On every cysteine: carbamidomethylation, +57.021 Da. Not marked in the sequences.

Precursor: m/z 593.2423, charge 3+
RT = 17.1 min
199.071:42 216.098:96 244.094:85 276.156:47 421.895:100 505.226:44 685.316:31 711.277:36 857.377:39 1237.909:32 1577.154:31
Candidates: {"NEIGTDMCNHTNDEK": 0.90}
Mods: only the fixed ones
Chemical formula: C68H108N22O30S2
Calculated mass: 1776.7043 Da
Error: +0.4 ppm
Intensity explained: 60%
Cleavages seen: 5 of 14
Residues the ladder does not order: N1-E2, G4-C8, N9-T11, N12-D13, E14-K15
Peak identities: 216.098 is a2, 244.094 is b2, 276.156 is y2, 505.226 is y4, 711.277 is y12 2+, 857.377 is y7

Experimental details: Experimental condition: organism: Plasmodium falciparum. The peptides come from proteins digested with trypsin. Fragmented using HCD.